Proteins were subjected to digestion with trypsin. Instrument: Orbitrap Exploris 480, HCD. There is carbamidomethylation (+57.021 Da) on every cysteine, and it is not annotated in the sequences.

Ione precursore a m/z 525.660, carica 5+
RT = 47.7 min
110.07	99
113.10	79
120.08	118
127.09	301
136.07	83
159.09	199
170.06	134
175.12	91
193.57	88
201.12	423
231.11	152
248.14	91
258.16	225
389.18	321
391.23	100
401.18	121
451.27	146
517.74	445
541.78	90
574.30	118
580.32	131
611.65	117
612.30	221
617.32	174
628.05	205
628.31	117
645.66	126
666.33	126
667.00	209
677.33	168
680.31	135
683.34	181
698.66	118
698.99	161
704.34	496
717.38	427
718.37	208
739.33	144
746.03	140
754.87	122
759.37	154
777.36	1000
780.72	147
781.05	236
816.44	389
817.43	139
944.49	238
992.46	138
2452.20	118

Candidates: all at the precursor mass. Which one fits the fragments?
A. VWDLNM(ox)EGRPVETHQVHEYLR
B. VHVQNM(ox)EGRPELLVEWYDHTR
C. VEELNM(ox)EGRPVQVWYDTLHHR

Candidate A. Per candidate, the matched b and y ions number 12 for A, 2 for B and 1 for C.

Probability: 0.99
Labelled peaks: 110.07: immonium H; 136.07: immonium Y; 159.09: immonium W; 175.12: y1+; 258.16: a2+; 401.18: b3+; 451.27: y3+; 574.30: y14+++; 580.32: y4+; 617.32: y15+++; 628.31: b5+; 666.33: y16+++; 704.34: y17+++; 717.38: y5+; 816.44: y6+; 944.49: y7+